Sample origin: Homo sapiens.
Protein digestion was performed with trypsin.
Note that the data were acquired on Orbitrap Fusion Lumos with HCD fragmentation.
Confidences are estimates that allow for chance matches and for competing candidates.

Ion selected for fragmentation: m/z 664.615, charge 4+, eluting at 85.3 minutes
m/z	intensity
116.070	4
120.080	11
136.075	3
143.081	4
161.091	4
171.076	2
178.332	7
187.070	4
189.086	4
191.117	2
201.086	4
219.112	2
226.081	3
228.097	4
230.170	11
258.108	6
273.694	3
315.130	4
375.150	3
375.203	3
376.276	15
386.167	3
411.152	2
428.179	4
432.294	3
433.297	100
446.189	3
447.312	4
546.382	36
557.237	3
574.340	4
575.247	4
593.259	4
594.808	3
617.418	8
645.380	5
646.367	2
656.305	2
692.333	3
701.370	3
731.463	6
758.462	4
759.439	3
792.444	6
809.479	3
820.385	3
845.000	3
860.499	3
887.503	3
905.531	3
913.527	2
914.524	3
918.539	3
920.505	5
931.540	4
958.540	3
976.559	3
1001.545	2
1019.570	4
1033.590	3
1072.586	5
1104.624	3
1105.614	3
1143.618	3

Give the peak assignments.
| m/z | ion |
|---|---|
| 433.297 | y2 |
| 546.382 | y3 |
| 376.276 | y1 |
| 230.170 | tag ion |
| 120.080 | F immonium |
| 617.418 | y4 |
| 258.108 | internal GEA |
| 731.463 | y5 |
| 645.380 | internal ASK[TMT6plex]E |
| 593.259 | b6 |
| 315.130 | internal AEN |
| 574.340 | internal SK[TMT6plex]E |
| 161.091 | a2 |
| 228.097 | b3-H2O |
| 201.086 | internal EA |
| 187.070 | internal GE |
| 575.247 | b6-H2O |
| 931.540 | y7 |
| 189.086 | b2 |
| 428.179 | b5-H2O |
| 820.385 | b8 |
| 692.333 | b7 |
| 446.189 | b5 |
| 918.539 | y13++ |
| 860.499 | y6 |
| 386.167 | internal AENA |
| 375.150 | b4 |
| 809.479 | y11++ |
| 914.524 | y7-NH3 |
| 845.000 | y12++ |
| 375.203 | internal FVQ |
| 273.694 | y3++ |
| 191.117 | internal AF-CO |
| 171.076 | b2-H2O |
| 913.527 | y7-H2O |
| 219.112 | internal AF |

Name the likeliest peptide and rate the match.
1) STGEAFVQFASK[TMT6plex]EIAENALGK[TMT6plex] (99%)

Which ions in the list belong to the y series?
y1, y2, y3, y4, y5, y6, y7, y11, y12 and y13.

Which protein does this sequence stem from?
Heterogeneous nuclear ribonucleoprotein H3 (HNRNPH3, P31942), residues 56 to 76.